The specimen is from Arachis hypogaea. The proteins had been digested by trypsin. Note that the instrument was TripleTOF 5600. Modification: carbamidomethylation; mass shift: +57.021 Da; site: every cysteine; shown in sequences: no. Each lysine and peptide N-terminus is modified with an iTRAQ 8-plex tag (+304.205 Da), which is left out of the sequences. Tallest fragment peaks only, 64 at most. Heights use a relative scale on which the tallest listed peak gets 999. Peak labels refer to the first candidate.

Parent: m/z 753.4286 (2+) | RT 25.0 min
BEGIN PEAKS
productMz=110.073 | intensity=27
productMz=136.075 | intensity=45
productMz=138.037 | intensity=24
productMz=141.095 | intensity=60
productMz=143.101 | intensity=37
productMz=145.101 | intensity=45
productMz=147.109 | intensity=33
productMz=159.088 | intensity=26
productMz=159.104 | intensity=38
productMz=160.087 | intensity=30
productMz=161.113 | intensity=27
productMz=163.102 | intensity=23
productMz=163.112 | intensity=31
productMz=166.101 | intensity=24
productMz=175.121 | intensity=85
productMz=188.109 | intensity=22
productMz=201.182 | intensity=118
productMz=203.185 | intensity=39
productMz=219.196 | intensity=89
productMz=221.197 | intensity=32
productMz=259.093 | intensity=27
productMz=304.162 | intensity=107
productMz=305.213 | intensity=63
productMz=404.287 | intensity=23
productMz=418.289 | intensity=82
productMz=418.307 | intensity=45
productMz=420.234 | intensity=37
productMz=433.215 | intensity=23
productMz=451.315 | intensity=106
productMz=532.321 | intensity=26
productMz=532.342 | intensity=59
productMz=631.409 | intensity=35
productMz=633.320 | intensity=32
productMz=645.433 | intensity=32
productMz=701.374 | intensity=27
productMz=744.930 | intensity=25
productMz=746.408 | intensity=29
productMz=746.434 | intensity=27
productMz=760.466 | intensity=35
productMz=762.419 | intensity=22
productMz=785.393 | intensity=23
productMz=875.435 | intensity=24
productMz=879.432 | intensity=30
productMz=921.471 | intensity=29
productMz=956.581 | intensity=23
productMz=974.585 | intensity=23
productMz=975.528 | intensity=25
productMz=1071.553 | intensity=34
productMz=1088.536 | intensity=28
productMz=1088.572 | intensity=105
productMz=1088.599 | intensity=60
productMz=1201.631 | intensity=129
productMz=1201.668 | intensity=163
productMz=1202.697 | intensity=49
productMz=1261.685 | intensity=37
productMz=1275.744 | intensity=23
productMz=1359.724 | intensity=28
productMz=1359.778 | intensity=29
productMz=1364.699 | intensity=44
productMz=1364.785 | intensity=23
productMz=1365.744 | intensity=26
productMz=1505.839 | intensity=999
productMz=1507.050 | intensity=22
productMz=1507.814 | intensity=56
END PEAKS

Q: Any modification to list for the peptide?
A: No, nothing to report.

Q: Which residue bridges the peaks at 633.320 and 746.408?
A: A difference of 113.088 is observed; it matches leucine or isoleucine (L/I), residue mass 113.084.

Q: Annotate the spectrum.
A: 304.162 is y2, 1088.572 is y9, 175.121 is y1, 305.213 is cleaved tag, 532.342 is b2, 1202.697 is b8, 631.409 is b3, 633.320 is y5, 746.408 is y6, 956.581 is b6-18, 974.585 is b6

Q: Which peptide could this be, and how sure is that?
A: LNVELTVEER
Match probability: 99%

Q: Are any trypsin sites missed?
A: Zero missed sites.

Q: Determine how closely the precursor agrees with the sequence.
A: Calculated m/z: 753.4275; error: +1.5 ppm.

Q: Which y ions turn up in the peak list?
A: y1, y2, y5, y6 and y9.

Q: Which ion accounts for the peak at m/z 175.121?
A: The signal at m/z 175.121 is annotated y1: the last residue (R), charge 1+.